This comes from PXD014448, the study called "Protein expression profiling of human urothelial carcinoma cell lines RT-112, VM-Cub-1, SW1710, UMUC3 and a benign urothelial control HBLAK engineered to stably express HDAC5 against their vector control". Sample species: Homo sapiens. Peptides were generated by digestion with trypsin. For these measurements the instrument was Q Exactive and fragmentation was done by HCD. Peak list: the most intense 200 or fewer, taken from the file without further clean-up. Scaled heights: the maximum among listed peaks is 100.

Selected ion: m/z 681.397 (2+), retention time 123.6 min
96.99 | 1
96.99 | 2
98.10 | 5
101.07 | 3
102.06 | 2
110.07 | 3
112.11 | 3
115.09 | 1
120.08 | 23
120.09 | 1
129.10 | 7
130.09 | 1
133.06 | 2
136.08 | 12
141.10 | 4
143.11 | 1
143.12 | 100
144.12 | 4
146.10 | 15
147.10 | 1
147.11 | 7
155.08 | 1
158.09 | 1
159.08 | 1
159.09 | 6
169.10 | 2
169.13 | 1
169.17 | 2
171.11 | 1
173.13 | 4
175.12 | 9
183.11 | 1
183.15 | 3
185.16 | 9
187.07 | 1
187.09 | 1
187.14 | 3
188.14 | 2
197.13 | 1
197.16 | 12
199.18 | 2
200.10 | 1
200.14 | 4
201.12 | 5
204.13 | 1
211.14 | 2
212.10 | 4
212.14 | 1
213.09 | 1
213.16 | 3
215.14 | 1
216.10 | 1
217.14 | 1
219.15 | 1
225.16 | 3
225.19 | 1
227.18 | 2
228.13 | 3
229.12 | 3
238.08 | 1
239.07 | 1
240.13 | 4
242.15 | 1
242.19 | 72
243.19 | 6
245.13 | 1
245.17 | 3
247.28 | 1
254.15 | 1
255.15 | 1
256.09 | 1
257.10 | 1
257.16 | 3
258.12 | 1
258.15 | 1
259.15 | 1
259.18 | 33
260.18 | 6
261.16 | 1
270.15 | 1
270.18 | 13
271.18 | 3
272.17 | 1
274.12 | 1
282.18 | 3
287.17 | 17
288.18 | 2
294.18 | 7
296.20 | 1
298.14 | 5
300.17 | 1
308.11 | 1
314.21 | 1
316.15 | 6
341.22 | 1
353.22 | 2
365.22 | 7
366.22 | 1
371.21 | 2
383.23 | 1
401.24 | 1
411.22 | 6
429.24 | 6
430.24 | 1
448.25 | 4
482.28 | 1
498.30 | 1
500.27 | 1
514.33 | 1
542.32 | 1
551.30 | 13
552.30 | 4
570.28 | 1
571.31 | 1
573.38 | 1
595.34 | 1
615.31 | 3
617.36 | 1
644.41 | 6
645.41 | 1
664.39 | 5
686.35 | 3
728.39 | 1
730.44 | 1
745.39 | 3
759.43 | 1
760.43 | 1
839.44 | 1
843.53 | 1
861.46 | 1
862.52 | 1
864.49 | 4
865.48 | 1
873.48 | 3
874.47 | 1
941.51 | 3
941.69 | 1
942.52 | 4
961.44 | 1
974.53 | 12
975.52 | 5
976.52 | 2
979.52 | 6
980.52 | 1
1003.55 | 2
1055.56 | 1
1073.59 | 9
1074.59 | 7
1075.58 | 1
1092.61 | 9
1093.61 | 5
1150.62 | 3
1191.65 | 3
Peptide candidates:
  (cam)-LVLDSIIWAFK (prob. 70%)
  none of these (prob. 30%)
Precursor neutral mass: 1360.779 Da
Peaks accounted for: imm(F) (120.08), y1-H2O (129.10), y1-NH3 (130.09), a1 (143.12), a1 13C (144.12), y1 (147.11), imm(W) (159.09), b1 (171.11), internal SI-CO (173.13), internal SI-H2O (183.11), internal VL-CO (185.16), internal II-CO (199.18), internal SI (201.12), internal VL (213.16), internal II (227.18), internal LD (229.12), a2 (242.19), a2 13C (243.19), internal WA (258.12), b2 (270.18), internal IW-CO (272.17), y2 (294.18), internal SII-H2O (296.20), internal LDS-H2O (298.14), internal IW (300.17), internal SII (314.21), internal LDS (316.15), y3 (365.22), y3 13C (366.22), internal IWA (371.21), internal LDSI (429.24), b4 (498.30), y4 (551.30), y4 13C (552.30), y5 (664.39), y7 (864.49), y7 13C (865.48), y8 (979.52), y8 13C (980.52), y9-NH3 (1075.58), y9 (1092.61), y9 13C (1093.61)